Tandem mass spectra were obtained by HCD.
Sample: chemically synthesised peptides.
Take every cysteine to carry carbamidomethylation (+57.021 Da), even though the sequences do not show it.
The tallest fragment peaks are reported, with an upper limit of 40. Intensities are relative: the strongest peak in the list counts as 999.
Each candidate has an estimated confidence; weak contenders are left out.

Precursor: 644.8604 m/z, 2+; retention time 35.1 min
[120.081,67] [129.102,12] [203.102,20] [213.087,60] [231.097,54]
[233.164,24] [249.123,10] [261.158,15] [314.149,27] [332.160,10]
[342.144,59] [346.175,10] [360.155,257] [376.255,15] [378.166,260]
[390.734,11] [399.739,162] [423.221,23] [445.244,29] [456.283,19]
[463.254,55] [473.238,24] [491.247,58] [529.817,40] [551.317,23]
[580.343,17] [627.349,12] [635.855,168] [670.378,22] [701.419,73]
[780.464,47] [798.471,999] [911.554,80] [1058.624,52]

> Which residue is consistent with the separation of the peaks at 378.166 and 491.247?
The interval measures 113.081 and matches leucine or isoleucine (L/I), residue mass 113.084.

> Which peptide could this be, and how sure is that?
- ETFLPPLDKTK, probability 99%

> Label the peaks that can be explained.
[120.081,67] [Imm-F] [129.102,12] [y1-H2O] [203.102,20] [a2] [213.087,60] [b2-H2O] [231.097,54] [b2]
[233.164,24] [internal FL-CO] [249.123,10] [internal TF] [261.158,15] [internal FL] [314.149,27] [unassigned] [332.160,10] [unassigned]
[342.144,59] [unassigned] [346.175,10] [unassigned] [360.155,257] [b3-H2O] [376.255,15] [y3] [378.166,260] [b3]
[390.734,11] [y7-H2O++] [399.739,162] [y7++] [423.221,23] [internal PPLD] [445.244,29] [unassigned] [456.283,19] [y8++]
[463.254,55] [a4] [473.238,24] [b4-H2O] [491.247,58] [b4] [529.817,40] [y9++] [551.317,23] [internal PPLDK]
[580.343,17] [y10++] [627.349,12] [unassigned] [635.855,168] [p-H2O++] [670.378,22] [unassigned] [701.419,73] [y6]
[780.464,47] [y7-H2O] [798.471,999] [y7] [911.554,80] [y8] [1058.624,52] [y9]